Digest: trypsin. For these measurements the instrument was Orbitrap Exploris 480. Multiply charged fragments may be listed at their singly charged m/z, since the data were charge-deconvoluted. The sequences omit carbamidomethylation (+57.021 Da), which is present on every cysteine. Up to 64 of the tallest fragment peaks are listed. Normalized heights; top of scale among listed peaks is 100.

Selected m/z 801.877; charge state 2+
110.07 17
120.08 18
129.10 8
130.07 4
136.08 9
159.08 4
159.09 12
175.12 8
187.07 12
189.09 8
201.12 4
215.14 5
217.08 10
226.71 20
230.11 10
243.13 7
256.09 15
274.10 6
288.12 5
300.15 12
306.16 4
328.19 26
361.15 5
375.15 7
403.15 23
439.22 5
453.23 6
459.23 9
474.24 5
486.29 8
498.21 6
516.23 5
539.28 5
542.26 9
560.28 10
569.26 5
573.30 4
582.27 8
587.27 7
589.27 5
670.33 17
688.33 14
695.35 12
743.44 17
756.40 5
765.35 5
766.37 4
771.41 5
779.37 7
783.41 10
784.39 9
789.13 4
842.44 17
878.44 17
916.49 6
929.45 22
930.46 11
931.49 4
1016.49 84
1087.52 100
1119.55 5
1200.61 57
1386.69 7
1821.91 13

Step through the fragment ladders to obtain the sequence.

The precursor is at m/z 801.877, its charge is 2+, and its neutral mass is 1601.739 Da.

The y ions, taken from the C-terminus, build up from water plus a proton (19.018):
y1 175.12: +156.10 = R
y2 306.16: +131.04 = M
y3 453.23: +147.07 = F
y4 582.27: +129.04 = E
y5 695.35: +113.08 = L/I
y7 929.45: +234.10 = a mass that would fit A + Y, or F + S, or H + P
y8 1016.49: +87.04 = S
y9 1087.52: +71.03 = A
y10 1200.61: +113.09 = L/I
y? 1386.69: +186.08 = a mass that would fit W, or A + D, or E + G
The last y ion falls 216.06 short of MH+, which corresponds to a mass that would fit D + T, or E + S

b ladder from the N-terminus, baseline proton = 1.007:
b2 217.08: +216.07 = a mass that would fit D + T, or E + S
b3 274.10: +57.02 = G
b4 403.15: +129.05 = E
b5 516.23: +113.08 = L/I
b6 587.27: +71.04 = A

So far the sequence reads [216.07]GELAS[234.10]LEFMR, with masses in place of the unread parts. Mass does not tell L from I, so L stands for either.

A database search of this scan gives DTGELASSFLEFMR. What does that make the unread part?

216.07: DT, 216.075 by calculation
234.10: SF, 234.100 by calculation
The peptide's calculated mass is 1601.740 Da.

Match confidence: 99%
What each peak is: 120.08 immonium F, 159.08 int. TG, 175.12 y1, 187.07 int. GE, 189.09 a2, 215.14 int. EL-CO, 217.08 b2, 243.13 int. EL, 256.09 b3-H2O, 274.10 b3, 288.12 int. TGE, 300.15 int. GEL, 306.16 y2, 375.15 a4, 403.15 b4, 453.23 y3, 498.21 b5-H2O, 516.23 b5, 569.26 b6-H2O, 582.27 y4, 587.27 b6, 695.35 y5, 929.45 y7, 1016.49 y8, 1087.52 y9, 1200.61 y10, 1386.69 y12